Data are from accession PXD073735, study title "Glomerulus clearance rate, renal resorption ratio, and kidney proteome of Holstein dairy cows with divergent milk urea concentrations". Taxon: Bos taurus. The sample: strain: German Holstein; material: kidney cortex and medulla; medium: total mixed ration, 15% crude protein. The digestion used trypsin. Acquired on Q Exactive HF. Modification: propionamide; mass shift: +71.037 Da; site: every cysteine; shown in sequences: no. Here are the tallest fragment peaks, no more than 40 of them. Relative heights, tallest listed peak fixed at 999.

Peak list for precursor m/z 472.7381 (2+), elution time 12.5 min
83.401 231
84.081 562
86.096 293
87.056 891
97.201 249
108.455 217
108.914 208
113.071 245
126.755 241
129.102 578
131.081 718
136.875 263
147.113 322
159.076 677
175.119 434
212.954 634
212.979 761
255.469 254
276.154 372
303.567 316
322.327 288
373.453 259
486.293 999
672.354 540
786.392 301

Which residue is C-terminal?
K (lysine).

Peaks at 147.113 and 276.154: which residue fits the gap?
The separation is 129.041, consistent with glutamate (E) at residue mass 129.043.

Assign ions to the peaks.
m/z 147.113: y1 +K
m/z 276.154: y2 +E
m/z 486.293: y4 +PL
m/z 672.354: y6 +GE
m/z 786.392: y7 +N
m/z 159.076: b2 +AS
m/z 129.102: y1-18
m/z 131.081: a2
m/z 84.081: imm. K-17
m/z 86.096: imm. L/I
m/z 87.056: imm. N

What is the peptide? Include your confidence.
  ASNGEPLEK [99%]

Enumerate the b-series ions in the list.
b2.